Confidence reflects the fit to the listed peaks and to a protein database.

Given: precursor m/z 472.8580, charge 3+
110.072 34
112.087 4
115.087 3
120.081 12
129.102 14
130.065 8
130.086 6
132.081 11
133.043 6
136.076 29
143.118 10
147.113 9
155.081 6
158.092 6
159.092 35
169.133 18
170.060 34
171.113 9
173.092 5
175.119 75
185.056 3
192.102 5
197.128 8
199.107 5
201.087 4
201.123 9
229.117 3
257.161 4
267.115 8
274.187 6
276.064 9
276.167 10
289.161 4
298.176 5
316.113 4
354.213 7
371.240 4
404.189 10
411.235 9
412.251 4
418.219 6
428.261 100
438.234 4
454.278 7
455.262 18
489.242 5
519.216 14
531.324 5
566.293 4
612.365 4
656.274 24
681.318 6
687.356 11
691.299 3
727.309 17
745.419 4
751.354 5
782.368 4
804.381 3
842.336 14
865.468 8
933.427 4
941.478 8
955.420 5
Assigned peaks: 175.119 y(1) | 404.189 y(3) | 519.216 y(4) | 656.274 y(5) | 727.309 y(6) | 842.336 y(7) | 955.420 y(8) | 158.092 y(1)-NH3 | 110.072 imm. H | 112.087 imm. R-NH3 | 133.043 imm. C(cam) | 159.092 imm. W
Candidate peptides:
* WC(+57.02)DLDAHDNDR, 99%
Modified residues: carbamidomethylation on C2 | Elemental formula: C57H81N19O22S | Calculated mass: 1415.5524 Da | Backbone bonds with an ion: 7 of 10 | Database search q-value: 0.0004 | Stretches of unproven order: W1-D3, N9-D10

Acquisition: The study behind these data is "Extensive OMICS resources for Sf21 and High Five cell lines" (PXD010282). Species in the dataset: Spodoptera frugiperda and Trichoplusia ni. The digesting enzyme was trypsin. Multiply charged fragments may be listed at their singly charged m/z, since the data were charge-deconvoluted.